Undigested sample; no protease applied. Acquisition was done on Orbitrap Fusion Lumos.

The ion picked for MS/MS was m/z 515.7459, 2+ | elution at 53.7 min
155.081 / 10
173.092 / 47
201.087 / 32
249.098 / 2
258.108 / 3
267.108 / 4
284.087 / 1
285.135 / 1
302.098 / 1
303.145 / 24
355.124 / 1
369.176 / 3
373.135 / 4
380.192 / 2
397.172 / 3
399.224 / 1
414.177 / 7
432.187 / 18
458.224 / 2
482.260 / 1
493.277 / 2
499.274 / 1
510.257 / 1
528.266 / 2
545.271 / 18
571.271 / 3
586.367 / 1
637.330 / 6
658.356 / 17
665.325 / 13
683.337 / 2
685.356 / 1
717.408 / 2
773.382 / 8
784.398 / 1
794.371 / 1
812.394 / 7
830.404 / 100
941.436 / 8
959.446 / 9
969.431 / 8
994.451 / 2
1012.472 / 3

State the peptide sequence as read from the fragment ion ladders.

With a charge of 2+, the precursor at m/z 515.7459 amounts to 1029.477 Da as a neutral molecule.

y ions, from the C-terminus, starting at water plus a proton (19.018):
y2 303.145: +284.127 = a gap, perhaps F + H
y3 432.187: +129.042 = E
y4 545.271: +113.084 = L/I
y5 658.356: +113.085 = L/I
y6 773.382: +115.026 = D
y7 830.404: +57.022 = G
y8 959.446: +129.042 = E
Last y -> MH+ (whole peptide): 71.04 = A

b ladder from the N-terminus, baseline proton = 1.007:
b2 201.087: +200.080 = a gap, perhaps A + E, or C + P
b3 258.108: +57.021 = G
b4 373.135: +115.027 = D

From these steps alone: AEGDLLE(284.127 Da). Read L as L or I.

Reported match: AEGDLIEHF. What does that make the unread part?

284.127 Da is HF, whose residues add up to 284.127.
Whole peptide: calculated 1029.477 Da, measured 1029.477.

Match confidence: confident
Interpreted peaks:
- a2, 173.092
- b2, 201.087
- EH-H2O internal, 249.098
- b3, 258.108
- EH internal, 267.108
- EGD-H2O internal, 284.087
- y2-H2O, 285.135
- EGD internal, 302.098
- y2, 303.145
- b4-H2O, 355.124
- b4, 373.135
- IEH internal, 380.192
- GDLI internal, 399.224
- y3-H2O, 414.177
- y3, 432.187
- LIEH internal, 493.277
- y4, 545.271
- y5, 658.356
- y6, 773.382
- y7-H2O, 812.394
- y7, 830.404
- y8-H2O, 941.436
- y8, 959.446